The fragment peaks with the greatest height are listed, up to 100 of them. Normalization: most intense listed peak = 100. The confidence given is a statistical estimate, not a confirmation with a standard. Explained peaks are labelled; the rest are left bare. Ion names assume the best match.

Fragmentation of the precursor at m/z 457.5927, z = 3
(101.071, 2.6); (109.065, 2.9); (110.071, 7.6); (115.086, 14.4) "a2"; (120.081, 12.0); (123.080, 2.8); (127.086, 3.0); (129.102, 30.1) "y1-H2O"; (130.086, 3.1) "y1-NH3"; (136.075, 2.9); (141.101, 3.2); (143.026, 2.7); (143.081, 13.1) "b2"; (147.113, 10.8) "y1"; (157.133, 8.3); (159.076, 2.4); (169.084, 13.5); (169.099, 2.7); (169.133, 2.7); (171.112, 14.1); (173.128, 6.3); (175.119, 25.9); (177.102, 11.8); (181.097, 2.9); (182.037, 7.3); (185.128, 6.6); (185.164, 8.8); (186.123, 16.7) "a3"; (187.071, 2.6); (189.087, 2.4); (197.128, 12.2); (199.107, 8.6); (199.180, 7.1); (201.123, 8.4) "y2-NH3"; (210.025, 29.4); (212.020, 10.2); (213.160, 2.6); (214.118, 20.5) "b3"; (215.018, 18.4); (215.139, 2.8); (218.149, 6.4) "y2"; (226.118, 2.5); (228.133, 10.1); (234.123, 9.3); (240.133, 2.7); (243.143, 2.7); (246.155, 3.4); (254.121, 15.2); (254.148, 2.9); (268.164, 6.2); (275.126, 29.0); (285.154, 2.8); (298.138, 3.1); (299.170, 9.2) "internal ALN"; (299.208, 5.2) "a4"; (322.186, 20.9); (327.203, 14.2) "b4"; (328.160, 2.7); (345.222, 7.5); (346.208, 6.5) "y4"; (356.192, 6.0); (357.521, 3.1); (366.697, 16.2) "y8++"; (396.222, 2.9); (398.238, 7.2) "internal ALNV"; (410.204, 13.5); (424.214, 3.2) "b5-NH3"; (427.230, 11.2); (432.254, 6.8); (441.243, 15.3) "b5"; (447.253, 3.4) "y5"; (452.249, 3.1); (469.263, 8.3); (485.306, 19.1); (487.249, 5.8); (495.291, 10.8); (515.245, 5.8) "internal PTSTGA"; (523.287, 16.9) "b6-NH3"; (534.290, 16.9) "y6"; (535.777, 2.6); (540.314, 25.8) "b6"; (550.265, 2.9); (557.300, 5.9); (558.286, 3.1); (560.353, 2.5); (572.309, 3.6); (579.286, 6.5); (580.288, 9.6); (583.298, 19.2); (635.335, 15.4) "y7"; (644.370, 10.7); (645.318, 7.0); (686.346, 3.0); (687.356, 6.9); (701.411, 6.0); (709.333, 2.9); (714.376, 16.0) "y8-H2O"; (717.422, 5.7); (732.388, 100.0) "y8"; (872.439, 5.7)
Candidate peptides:
#1 AAALNVVPTSTGAAK, probability 0.99
Modifications: none
Calculated monoisotopic mass: 1369.7565 Da
Explained intensity: 42%
Cleavages seen: 12 of 14
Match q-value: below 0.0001
Source protein: Glyceraldehyde-3-phosphate dehydrogenase (RAM_14220, A0A9R0NVE4)
Protein positions: 200-214

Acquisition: Species sampled: Amycolatopsis mediterranei S699. For digestion, trypsin was used. Measurements were performed with Q Exactive as the instrument.